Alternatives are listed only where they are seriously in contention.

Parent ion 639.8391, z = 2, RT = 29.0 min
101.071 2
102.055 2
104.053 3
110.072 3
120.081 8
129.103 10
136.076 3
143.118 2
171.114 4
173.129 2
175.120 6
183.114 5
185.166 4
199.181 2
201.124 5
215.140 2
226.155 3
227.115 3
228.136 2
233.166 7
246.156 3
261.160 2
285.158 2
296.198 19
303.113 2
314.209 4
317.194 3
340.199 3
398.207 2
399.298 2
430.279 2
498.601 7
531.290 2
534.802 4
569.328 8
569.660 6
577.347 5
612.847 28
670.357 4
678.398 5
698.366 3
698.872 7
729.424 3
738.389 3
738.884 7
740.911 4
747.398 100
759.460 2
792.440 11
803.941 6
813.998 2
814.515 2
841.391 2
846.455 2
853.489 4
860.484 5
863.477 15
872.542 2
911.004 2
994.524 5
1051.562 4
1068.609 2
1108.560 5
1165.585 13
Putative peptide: IGGGMANTFLAAR [near certain]
PTMs: none | Calculated mass: 1277.6550 Da | Error: +6.7 ppm | Intensity explained: 24% | Backbone bonds with an ion: 12 of 12 | Observed mass: 1277.664 Da | Order not shown by the fragments: none
Peak annotations: y8 863.477; y12 1165.585; y7 792.440; imm(F) 120.081; y1 175.120; y6 678.398; y5 577.347; y11 1108.560; y9 994.524; b2 171.114; imm(M) 104.053; y2 246.156; y3 317.194; y4 430.279; a2 143.118; GGGM internal 303.113; b3 228.136; y8-NH3 846.455; b4 285.158

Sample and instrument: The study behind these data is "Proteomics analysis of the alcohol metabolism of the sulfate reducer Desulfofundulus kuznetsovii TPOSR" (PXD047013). The sample under study is from Desulfofundulus sp. TPOSR. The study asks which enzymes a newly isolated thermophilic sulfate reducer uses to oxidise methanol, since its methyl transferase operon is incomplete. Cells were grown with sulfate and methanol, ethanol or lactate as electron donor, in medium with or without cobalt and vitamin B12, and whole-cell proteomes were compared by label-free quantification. Recorded for this sample: strain: TPOSR (DSM 110707); genome: GCF_011393055.1; material: cells; treatment: lactate (20 mM) as electron donor; time: mid-exponential phase. The proteins underwent trypsin digestion. Mass spectrometer: Orbitrap Exploris 480. Fragmentation method: HCD.